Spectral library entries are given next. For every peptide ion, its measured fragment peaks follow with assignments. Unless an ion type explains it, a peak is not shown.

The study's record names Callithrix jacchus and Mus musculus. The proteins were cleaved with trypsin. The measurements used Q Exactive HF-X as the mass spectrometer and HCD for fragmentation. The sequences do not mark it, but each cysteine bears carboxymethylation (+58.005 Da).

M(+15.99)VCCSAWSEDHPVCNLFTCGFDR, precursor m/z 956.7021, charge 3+
219.116; 100 = a_2
247.111; 38 = b_2
408.126; 23 = b_3
655.244; 13 = y_5
756.292; 13 = y_6
903.362; 19 = y_7
978.393; 15 = y_16²⁺
1071.428; 14 = y_17²⁺
1106.951; 10 = y_18²⁺
1150.485; 9 = y_19²⁺
1230.975; 12 = y_20²⁺
1291.498; 15 = y_10
1311.485; 31 = y_21²⁺
1487.630; 64 = y_12
1624.693; 8 = y_13
Estimated confidence: 90%